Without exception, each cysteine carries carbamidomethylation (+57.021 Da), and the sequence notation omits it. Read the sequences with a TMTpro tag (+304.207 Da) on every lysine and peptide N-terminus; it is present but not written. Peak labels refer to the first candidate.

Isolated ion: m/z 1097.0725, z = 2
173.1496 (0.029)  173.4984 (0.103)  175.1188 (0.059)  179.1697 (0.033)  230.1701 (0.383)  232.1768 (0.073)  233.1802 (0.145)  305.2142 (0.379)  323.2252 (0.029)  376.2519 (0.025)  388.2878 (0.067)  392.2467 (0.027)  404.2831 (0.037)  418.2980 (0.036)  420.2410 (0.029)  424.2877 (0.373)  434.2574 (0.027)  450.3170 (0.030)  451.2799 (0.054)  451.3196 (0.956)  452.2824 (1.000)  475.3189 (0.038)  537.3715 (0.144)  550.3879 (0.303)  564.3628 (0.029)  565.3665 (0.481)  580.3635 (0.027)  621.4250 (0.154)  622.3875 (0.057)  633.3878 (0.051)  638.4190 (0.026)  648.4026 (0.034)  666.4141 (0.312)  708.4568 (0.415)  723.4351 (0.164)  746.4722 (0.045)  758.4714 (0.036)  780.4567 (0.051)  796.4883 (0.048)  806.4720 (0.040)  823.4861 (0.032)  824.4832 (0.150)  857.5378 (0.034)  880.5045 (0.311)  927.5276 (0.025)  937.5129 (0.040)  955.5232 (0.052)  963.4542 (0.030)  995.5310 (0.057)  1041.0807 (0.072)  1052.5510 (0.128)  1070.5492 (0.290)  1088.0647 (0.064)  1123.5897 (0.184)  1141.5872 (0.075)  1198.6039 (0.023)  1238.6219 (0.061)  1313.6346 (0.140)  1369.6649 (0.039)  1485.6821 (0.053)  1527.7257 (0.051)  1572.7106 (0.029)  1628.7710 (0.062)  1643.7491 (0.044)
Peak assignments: 452.2824 b1, 451.3196 y1, 565.3665 b2, 708.4568 y4, 305.2142 whole tag, 424.2877 a1, 666.4141 b3, 880.5045 y6, 550.3879 y2, 1070.5492 b7, 1123.5897 y9, 723.4351 b4, 621.4250 y3, 824.4832 b5, 537.3715 a2, 1313.6346 b10, 1052.5510 y8, 1141.5872 b8, 1088.0647 parent-H2O^2, 1628.7710 y14, 1238.6219 y10, 995.5310 y7, 1485.6821 b12, 955.5232 b6, 1527.7257 y13, 796.4883 a5, 1643.7491 b14, 937.5129 b6-H2O, 806.4720 b5-H2O, 1369.6649 y11, 648.4026 b3-H2O, 823.4861 y5, 1572.7106 b13, 638.4190 a3, 927.5276 a6, 1198.6039 b9
Suggested sequence: FITGTMDAGDGDSAVK, probability 99%
PTMs: only the fixed ones
Chemical formula: C82[13C]14H155N19[15N]4O32S
Error: +1.1 ppm
Matched intensity: 80%
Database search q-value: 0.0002
Organism: Rattus norvegicus
Observed mass: 2192.130 Da
Order not fixed by the main ion series: none

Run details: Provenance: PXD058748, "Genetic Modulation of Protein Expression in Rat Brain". The sample was obtained from Rattus norvegicus. Proteins were digested with trypsin. Mass spectrometer: Orbitrap Fusion. Fragmentation method: HCD.